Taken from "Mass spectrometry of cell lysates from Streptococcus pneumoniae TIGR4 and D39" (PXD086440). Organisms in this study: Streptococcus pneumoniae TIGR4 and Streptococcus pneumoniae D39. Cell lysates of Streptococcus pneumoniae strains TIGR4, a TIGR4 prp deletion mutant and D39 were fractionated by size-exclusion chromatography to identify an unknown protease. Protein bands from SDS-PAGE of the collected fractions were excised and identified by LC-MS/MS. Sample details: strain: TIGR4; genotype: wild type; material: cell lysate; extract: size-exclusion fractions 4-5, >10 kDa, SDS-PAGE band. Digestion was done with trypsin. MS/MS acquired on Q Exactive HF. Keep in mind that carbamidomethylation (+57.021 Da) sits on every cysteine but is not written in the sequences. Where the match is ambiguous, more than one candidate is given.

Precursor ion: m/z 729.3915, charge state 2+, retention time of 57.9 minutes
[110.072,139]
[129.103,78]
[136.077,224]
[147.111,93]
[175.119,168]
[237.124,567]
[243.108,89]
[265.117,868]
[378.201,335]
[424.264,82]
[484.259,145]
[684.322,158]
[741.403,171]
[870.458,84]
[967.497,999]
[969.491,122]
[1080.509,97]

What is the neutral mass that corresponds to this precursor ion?
1456.768 Da, obtained as 2 × (m/z − 1.00728).

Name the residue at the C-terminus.
Arginine, R.

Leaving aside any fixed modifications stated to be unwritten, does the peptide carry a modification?
Modifications to report: none.

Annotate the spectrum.
110.072,imm H
136.077,imm Y
175.119,y1
237.124,a2
265.117,b2
378.201,b3
484.259,y9^2+
741.403,y7
870.458,y8
967.497,y9

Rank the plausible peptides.
1. TYLLPETAASHVR: 99%